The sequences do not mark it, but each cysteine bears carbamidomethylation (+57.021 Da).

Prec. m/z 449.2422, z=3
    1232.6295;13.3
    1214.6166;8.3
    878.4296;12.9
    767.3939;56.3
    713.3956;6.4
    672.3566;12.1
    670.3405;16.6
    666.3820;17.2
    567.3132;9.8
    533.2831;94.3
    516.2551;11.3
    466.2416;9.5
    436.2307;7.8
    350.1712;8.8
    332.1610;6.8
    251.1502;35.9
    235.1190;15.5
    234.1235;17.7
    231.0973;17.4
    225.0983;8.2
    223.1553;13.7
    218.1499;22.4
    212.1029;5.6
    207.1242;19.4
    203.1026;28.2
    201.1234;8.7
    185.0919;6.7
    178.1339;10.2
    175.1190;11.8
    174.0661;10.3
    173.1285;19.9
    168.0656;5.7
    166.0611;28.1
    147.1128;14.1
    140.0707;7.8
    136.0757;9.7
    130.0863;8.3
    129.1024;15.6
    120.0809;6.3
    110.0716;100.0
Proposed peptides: {"LHSLQPHPNFR": "99%"}
Mods: none
Theoretical neutral mass: 1344.7051 Da
Error: -0.2 ppm
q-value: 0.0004
Observed mass: 1344.705 Da
Stretches of unproven order: S3-Q5, N9-F10
Fragment ions: imm. H (110.0716), imm. F (120.0809), internal-SL-CO (173.1285), y1+ (175.1190), internal-SL (201.1234), internal-PH-CO (207.1242), internal-PN (212.1029), a2+ (223.1553), internal-HS (225.0983), internal-PH (235.1190), b2+ (251.1502), y3+ (436.2307), internal-HSLQ (466.2416), y4-NH3+ (516.2551), y4+ (533.2831), y5+ (670.3405), y6+ (767.3939), y7-NH3+ (878.4296), y10-H2O+ (1214.6166), y10+ (1232.6295)

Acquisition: Species in the dataset: Spodoptera frugiperda and Trichoplusia ni. The protein sample was treated with trypsin for digestion. Peaks come from MaxQuant's processed lists, in which most multiply charged fragments are given as 1+.